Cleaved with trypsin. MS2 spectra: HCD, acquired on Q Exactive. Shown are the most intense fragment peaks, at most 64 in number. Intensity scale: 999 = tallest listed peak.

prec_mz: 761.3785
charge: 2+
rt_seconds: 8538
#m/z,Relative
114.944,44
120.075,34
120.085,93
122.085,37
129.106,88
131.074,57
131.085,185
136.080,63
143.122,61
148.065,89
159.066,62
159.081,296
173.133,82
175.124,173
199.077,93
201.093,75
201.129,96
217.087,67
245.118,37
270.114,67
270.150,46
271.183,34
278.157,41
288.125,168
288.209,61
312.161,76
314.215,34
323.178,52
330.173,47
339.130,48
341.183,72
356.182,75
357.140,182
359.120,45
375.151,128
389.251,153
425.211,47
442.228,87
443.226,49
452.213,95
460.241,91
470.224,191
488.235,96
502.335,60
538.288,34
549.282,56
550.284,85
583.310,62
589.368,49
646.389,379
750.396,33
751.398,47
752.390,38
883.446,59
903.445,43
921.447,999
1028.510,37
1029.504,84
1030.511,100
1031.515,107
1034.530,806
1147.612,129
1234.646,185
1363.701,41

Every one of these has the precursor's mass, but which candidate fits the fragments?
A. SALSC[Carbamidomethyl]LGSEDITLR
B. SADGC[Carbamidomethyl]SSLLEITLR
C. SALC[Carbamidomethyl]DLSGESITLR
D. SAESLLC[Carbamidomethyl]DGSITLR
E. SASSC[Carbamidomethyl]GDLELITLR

SAESLLC[Carbamidomethyl]DGSITLR, listed as D. Matched b and y fragment ions: 3 for A, 3 for B, 4 for C, 11 for D and 3 for E.

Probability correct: 99%
Interpreted peaks:
  357.140 b4-18
  375.151 b4
  389.251 y3
  460.241 a5
  470.224 b5-18
  488.235 b5
  502.335 y4
  583.310 b6-18
  589.368 y5
  646.389 y6
  921.447 y8
  1034.530 y9
  1147.612 y10
  1234.646 y11
  1363.701 y12